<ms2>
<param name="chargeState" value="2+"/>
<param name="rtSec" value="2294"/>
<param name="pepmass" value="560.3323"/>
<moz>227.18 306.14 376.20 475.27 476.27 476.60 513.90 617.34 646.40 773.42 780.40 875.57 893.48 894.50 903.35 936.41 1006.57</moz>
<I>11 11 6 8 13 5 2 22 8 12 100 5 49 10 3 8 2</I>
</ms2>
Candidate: LLLYTLNGGR (0.90)
PTMs: none
Chemical formula: C51H86N14O14
Intensity explained: 63%
Cleavages seen: 4 of 9
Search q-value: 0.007
Order not shown by the fragments: T5-R10
Annotation:
- 617.34: y(6)
- 780.40: y(7)
- 893.48: y(8)
- 1006.57: y(9)

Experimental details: The sample comes from Chlamydomonas reinhardtii. Conditions of this sample: material: purified mitochondria; extract: immunoprecipitation eluate. The digesting enzyme was trypsin. Instrument of acquisition: Q Exactive.